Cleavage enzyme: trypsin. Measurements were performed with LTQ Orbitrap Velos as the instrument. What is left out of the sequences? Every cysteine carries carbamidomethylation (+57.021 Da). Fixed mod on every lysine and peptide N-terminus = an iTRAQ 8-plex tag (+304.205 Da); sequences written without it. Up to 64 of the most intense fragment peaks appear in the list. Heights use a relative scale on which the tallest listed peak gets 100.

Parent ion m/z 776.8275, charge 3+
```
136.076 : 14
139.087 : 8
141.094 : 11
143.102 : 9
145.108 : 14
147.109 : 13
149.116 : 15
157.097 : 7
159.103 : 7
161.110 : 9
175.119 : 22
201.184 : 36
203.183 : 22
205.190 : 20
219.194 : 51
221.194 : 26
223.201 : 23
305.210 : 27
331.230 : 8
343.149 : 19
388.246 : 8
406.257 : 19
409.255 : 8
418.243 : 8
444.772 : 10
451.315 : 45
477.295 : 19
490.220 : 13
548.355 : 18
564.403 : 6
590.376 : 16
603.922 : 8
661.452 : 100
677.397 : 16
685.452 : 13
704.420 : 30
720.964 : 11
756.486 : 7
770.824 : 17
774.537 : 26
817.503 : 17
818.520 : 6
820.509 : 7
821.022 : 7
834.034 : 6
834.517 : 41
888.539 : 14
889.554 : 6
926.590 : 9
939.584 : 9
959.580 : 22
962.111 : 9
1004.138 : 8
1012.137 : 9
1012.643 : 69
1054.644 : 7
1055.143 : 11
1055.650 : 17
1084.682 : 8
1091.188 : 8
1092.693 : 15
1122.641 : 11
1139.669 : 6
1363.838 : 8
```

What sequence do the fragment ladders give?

Taking the precursor at m/z 776.8275 with its charge of 3+, we get a neutral mass of 2327.461 Da.

y fragments, read from the C-terminus, starting with one water and one proton (19.018):
y1 451.315: +432.297 = K(+304.21)
y2 564.403: +113.088 = L/I
y3 661.452: +97.049 = P
y4 774.537: +113.085 = L/I
Intact peptide (MH+) less the final y ion: 1553.93 = a gap, left open

b ladder, read from the N-terminal end, beginning with a proton (1.007):
b1 406.257: +405.250 = T with the terminal +304.21
b2 477.295: +71.038 = A
b3 590.376: +113.081 = L/I
b4 704.420: +114.044 = N
b5 817.503: +113.083 = L/I
b6 888.539: +71.036 = A
b7 959.580: +71.041 = A
b8 1122.641: +163.061 = Y

Joining the ladders at b 1122.641 and y 774.537: 432.30 = K(+304.21)

We match the spectrum to TALNLAAYKLPIK, calculated mass 2327.471 Da. Telling L from I takes more than these masses.

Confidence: firm
Fragment assignments:
mz,ion
136.076,Y immonium
305.210,whole tag
331.230,y3++
406.257,b1
451.315,y1
477.295,b2
564.403,y2
590.376,b3
603.922,y5++
661.452,y3
685.452,y6++
704.420,b4
720.964,y7++
756.486,y8++
770.824,precursor-H2O+++
774.537,y4
817.503,b5
834.517,b10++
888.539,b6
926.590,y11++
939.584,b12++
959.580,b7
962.111,y12++
1122.641,b8